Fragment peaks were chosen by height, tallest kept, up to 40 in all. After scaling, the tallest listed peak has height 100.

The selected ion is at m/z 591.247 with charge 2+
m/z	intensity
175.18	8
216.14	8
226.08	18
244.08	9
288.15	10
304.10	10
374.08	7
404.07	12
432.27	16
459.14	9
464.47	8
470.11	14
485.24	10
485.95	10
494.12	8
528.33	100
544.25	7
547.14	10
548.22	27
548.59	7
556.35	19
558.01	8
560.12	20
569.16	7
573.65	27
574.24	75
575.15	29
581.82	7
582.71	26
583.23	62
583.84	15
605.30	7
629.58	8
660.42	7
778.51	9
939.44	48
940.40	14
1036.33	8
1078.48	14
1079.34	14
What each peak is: a2 (216.14) | b2-H2O (226.08) | b2 (244.08) | b3 (404.07) | y4 (432.27) | y5-NH3 (544.25) | b4-NH3 (547.14) | parent-NH3^2+ (583.23) | y7 (778.51)
Best match: NEC[+57.0215]C[+57.0215]GETLAK (90%)
Modified residues: carbamidomethylation on C3 and carbamidomethylation on C4; Molecular formula: C45H76N14O19S2; Matched intensity: 21%; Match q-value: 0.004; From protein: Solute-binding protein family 3/N-terminal domain-containing protein (AB1Y20_008719, A0AB34ISB2); Residues: 28-37; Protein's organism: Prymnesium parvum; Residues the ladder does not order: N1-E2, C4-E6, T7-K10

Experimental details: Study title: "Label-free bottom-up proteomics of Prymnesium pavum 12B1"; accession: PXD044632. The specimen is from Prymnesium parvum. Experimental condition: strain: 12B1; material: lyophilized cell pellet; extract: tryptic peptides (urea/SDS lysate). Protease for the digest: trypsin. MS2 spectra: CID, acquired on Orbitrap Fusion. Fragment masses are of low resolution, good to about 0.5 m/z.